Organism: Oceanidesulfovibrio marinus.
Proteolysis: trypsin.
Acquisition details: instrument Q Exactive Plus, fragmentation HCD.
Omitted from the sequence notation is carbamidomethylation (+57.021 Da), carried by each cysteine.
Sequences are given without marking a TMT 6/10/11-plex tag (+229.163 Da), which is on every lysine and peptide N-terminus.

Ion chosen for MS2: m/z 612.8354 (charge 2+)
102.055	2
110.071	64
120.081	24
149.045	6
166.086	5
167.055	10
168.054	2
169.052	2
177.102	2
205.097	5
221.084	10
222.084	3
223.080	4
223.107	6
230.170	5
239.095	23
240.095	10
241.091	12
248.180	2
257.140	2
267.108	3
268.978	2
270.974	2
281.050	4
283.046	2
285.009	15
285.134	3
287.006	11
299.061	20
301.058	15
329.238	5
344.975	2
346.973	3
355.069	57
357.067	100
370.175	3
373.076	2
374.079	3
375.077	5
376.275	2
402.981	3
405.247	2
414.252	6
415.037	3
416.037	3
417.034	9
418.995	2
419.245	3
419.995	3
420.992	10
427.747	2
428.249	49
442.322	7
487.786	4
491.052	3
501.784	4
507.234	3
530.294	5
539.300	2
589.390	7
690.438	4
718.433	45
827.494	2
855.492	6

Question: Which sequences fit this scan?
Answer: VLFEHFGF
Certainty: 0.99

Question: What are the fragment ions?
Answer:
  102.055 E immonium
  110.071 H immonium
  120.081 F immonium
  166.086 y1
  205.097 y2-H2O
  223.107 y2
  230.170 cleaved tag
  329.238 b1
  370.175 y3
  419.245 b5-H2O²⁺
  428.249 b5²⁺
  442.322 b2
  501.784 b6²⁺
  507.234 y4
  530.294 b7²⁺
  589.390 b3
  690.438 a4
  718.433 b4
  827.494 a5
  855.492 b5

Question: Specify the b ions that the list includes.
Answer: b1, b2, b3, b4, b5, b6 and b7.

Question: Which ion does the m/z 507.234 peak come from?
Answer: It is y4 at m/z 507.234: the last 4 residues (HFGF), charge 1+.

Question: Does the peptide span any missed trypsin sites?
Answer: No missed sites.

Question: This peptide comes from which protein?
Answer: Transketolase (tkt, A0A6P1ZK50), residues 648 to 655.